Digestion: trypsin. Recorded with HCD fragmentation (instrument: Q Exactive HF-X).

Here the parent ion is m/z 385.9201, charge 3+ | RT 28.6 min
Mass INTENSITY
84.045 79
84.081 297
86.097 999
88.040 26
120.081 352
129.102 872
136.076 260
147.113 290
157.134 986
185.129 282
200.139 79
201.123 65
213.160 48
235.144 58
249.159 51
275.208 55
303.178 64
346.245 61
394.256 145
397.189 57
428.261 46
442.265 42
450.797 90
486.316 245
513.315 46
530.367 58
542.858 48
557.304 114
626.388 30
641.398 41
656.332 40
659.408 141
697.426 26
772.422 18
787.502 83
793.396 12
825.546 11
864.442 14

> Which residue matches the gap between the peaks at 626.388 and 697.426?
They sit 71.038 apart, and that matches alanine (A) (residue mass 71.037).

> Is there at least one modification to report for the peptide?
Modifications to report: none.

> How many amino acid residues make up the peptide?
11 residues long.

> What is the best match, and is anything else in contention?
ALALKEALAKK
Est. probability: 0.99

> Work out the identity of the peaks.
imm(L/I)	86.097
a2	157.134
y1-H2O	129.102
imm(K-NH3)	84.081
y1	147.113
b2	185.129
y9^2	486.316
y7^2	394.256
y6	659.408
y8^2	450.797
y7	787.502
internal AK	200.139
imm(E-H2O)	84.045
y3	346.245
y5	530.367
y2	275.208
y10^2	542.858
internal ALKE	442.265
y6-H2O	641.398
b6	626.388
b7	697.426

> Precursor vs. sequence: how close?
The theoretical value, m/z 385.9202, yields a relative error of -0.2 ppm.

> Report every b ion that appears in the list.
b2, b6 and b7.

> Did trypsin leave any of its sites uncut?
2 left uncut: after K5 and K10.